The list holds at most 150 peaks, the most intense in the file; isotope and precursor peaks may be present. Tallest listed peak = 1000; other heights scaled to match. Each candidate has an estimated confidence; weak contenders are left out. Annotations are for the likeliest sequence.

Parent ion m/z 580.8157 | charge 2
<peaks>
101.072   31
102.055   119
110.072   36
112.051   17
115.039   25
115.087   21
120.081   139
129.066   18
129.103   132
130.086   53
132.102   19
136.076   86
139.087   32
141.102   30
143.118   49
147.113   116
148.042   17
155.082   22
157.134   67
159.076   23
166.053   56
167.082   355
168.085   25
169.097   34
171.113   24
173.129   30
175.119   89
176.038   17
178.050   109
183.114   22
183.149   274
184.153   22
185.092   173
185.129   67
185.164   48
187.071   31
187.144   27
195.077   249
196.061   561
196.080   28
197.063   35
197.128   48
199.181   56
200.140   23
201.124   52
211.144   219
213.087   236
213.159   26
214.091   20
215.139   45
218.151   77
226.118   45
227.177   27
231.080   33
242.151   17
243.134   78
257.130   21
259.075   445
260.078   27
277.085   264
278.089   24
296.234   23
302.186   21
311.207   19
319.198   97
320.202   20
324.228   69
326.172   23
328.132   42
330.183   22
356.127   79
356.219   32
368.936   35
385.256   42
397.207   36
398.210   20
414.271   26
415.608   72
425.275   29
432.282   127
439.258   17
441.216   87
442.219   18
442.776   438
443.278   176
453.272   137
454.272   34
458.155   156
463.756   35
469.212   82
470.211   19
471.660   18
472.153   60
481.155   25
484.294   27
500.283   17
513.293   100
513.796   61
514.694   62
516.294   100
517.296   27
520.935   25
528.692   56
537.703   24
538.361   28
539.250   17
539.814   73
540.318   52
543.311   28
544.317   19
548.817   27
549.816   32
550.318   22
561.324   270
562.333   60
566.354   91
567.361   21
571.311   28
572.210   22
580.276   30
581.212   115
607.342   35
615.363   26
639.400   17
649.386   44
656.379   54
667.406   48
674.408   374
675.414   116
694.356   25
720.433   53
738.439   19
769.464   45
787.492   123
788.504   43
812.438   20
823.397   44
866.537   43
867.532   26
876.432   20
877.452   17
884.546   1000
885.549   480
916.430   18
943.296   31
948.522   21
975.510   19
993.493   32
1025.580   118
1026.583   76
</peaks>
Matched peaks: 102.055 (a1), 129.103 (y1-H2O), 130.086 (y1-NH3), 147.113 (y1), 183.149 (int. PL-CO), 184.153 (int. PL-CO+i), 187.144 (int. LT-CO), 197.128 (int. LT-H2O), 199.181 (int. LI-CO), 200.140 (y2-H2O), 201.124 (y2-NH3), 211.144 (int. PL), 213.087 (b2-CH4SO), 214.091 (b2-CH4SO+i), 215.139 (int. LT), 218.151 (y2), 227.177 (int. LI), 243.134 (int. IE), 259.075 (b2-H2O), 260.078 (b2-H2O+i), 277.085 (b2), 278.089 (b2+i), 319.198 (y3), 320.202 (y3+i), 324.228 (int. PLI), 356.127 (b3-H2O), 356.219 (int. LIE), 414.271 (y4-H2O), 432.282 (y4), 442.776 (y8(2+)), 443.278 (y8(2+)+i), 453.272 (int. PLIE), 454.272 (int. PLIE+i), 469.212 (b4-H2O), 470.211 (b4-H2O+i), 484.294 (y9-CH4SO(2+)), 516.294 (y9(2+)), 543.311 (y5-H2O), 544.317 (y5-H2O+i), 548.817 (precursor-CH4SO(2+)), 561.324 (y5), 566.354 (int. PLIEL), 567.361 (int. PLIEL+i), 667.406 (int. PLIELT), 674.408 (y6), 675.414 (y6+i), 787.492 (y7), 866.537 (y8-H2O), 884.546 (y8), 885.549 (y8+i)
Call: EM[Oxidation]PLIELTAK - secure
Modifications: oxidation on M2
Error: +0.8 ppm
Intensity explained: 56%
Bonds covered: 9 of 9
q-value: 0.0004
Source protein: Zinc-finger domain protein (C7S16_2793, A0AAW9D0X5)

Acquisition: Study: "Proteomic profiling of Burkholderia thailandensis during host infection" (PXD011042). Organisms in this study: Homo sapiens and Burkholderia thailandensis. Sample details: extract: total lysate (input); fraction: gel band 10. Cleaved with trypsin. Measurements were performed with Q Exactive as the instrument.